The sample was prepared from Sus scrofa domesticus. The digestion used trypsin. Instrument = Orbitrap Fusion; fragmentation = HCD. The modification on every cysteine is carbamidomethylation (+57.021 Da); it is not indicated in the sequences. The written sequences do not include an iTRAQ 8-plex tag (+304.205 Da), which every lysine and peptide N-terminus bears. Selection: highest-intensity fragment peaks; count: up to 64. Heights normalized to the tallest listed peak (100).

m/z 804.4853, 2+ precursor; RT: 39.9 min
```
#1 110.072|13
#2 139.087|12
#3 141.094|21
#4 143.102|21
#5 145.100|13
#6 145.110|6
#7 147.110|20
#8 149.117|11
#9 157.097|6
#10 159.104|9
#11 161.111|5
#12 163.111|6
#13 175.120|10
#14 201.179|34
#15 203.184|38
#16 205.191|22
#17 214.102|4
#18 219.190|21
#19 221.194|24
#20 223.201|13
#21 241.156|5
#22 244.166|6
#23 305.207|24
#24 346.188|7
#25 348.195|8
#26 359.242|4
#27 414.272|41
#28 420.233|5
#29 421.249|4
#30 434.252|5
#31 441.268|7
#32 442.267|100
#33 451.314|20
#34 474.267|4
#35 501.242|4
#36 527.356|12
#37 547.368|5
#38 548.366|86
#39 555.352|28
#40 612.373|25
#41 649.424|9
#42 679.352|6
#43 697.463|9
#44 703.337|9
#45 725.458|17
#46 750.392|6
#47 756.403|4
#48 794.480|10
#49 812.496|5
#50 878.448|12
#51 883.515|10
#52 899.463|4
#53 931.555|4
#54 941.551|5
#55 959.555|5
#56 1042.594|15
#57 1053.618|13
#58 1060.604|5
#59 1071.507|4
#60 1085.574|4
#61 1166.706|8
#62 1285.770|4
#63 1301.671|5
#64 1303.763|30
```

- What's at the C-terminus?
  That is lysine (K).

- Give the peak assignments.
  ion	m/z
Imm-H	110.07
a1	414.27
b1	442.27
y1	451.31
a2	527.36
y2	548.37
b2	555.35
b3	612.37
a4	697.46
b4	725.46
b5-H2O	794.48
b5	812.50
y5	883.52
a6	931.56
b6-H2O	941.55
b6	959.56
b7-H2O	1042.59
y7	1053.62
b7	1060.60
y8	1166.71

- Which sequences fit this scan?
  HIGISFTPK (confident)

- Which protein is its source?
  Filamin C (FLNC, A0A8D0QL10), residues 2016 to 2024 (shared; other genes: 8).